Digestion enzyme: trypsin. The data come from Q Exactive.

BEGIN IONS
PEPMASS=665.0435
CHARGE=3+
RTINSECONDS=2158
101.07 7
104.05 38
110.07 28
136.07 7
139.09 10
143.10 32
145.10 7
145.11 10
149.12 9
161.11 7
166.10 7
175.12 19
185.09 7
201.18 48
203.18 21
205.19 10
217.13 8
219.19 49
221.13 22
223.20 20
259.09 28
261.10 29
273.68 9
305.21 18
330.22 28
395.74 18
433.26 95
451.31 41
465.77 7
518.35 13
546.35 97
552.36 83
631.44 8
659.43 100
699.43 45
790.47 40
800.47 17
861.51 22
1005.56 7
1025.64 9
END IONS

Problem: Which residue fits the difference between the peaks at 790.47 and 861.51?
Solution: The spacing comes out at 71.04. That corresponds to alanine (A), residue mass 71.04.

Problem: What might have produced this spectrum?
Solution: (itraq8)-QILMASGSTTFTK(itraq8)
P(correct): 99%
Close rivals: none

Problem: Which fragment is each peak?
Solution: 101.07 -> imm(Q); 104.05 -> imm(M); 305.21 -> whole tag; 433.26 -> b1; 451.31 -> y1; 518.35 -> a2; 546.35 -> b2; 552.36 -> y2; 631.44 -> a3; 659.43 -> b3; 699.43 -> y3; 790.47 -> b4; 800.47 -> y4; 861.51 -> b5; 1005.56 -> b7

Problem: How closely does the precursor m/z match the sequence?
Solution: -4.4 ppm, based on a calculated m/z of 665.0465.

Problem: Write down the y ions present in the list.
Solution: y1, y2, y3 and y4.

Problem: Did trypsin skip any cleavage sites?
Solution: None.